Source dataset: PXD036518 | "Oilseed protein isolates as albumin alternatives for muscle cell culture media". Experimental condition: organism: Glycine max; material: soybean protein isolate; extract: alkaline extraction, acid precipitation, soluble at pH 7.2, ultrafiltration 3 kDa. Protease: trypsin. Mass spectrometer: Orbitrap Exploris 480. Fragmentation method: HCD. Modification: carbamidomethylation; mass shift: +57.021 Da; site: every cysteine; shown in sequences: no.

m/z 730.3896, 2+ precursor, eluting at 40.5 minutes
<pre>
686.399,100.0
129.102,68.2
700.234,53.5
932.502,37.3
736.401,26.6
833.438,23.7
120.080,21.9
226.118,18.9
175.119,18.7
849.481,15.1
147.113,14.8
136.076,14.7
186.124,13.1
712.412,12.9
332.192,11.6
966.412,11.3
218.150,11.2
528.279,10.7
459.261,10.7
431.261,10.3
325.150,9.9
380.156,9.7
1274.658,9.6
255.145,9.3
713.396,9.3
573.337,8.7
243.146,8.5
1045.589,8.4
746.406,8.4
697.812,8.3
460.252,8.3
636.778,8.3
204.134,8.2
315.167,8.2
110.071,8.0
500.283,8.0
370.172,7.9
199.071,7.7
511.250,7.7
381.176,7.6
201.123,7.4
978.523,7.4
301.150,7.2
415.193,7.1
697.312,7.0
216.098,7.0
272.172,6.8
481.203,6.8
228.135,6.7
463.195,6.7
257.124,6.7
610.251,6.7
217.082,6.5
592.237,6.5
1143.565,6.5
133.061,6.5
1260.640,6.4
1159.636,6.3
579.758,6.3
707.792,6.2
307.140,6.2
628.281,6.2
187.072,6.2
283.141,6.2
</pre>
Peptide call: GKDNIVSSLDNVAK (very high, 99%)
Modified residues: none | Calculated monoisotopic mass: 1458.7678 Da | Mass error: -2.2 ppm | Intensity explained: 33% | Backbone bonds with an ion: 10 of 13 | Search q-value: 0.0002 | Precursor neutral mass: 1458.765 Da | Peptide ends: one end was not made by the enzyme
Peak labels:
y1 +K	147.113
y2 +A	218.150
y4 +NV	431.261
y7 +SLD	746.406
y8 +S	833.438
y9 +V	932.502
y10 +I	1045.589
y11 +N	1159.636
y12 +D	1274.658
b2 +GK	186.124
b3 +D	301.150
b4 +N	415.193
b5 +I	528.279
b11	1143.565
y1-H2O	129.102
y2-NH3	201.123
b3-H2O	283.141
b5-NH3	511.250
a5	500.283